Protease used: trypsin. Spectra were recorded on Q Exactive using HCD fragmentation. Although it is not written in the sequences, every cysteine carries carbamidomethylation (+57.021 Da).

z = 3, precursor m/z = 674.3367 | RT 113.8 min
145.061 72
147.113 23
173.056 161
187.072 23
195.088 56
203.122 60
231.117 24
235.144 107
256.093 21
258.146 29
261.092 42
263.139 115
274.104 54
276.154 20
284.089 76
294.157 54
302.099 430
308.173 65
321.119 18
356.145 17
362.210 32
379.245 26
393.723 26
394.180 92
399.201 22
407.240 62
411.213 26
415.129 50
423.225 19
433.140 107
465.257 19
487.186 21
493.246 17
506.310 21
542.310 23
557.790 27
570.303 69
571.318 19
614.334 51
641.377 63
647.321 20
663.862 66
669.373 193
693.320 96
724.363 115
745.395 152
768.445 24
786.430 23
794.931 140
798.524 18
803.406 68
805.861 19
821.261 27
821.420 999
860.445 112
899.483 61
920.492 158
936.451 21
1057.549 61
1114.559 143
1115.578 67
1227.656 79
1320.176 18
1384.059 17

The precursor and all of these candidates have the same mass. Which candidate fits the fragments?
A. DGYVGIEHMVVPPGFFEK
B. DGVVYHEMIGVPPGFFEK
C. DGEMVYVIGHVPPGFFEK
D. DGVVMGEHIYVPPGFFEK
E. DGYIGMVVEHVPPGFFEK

Choice C, DGEMVYVIGHVPPGFFEK. Series b and y, matched ions: 9 for A, 9 for B, 19 for C, 9 for D and 10 for E.

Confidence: 0.99
Assigned peaks: a2 (145.061); y1 (147.113); b2 (173.056); internal GE (187.072); internal GH (195.088); internal MV-CO (203.122); internal MV (231.117); internal VY-CO (235.144); y2-H2O (258.146); internal EM (261.092); internal VY (263.139); a3 (274.104); y2 (276.154); b3-H2O (284.089); internal GHV (294.157); b3 (302.099); internal IGH (308.173); internal VYV (362.210); internal MVY (394.180); internal PPGF (399.201); internal VIGH (407.240); y7^2 (411.213); b4-H2O (415.129); y3 (423.225); b4 (433.140); internal MVYV (493.246); y10^2 (557.790); y11^2 (614.334); y12^2 (663.862); y6 (724.363); y13^2 (745.395); y14^2 (794.931); y7-H2O (803.406); y7 (821.420); y15^2 (860.445); y8 (920.492); y9 (1057.549); y10 (1114.559); y11 (1227.656)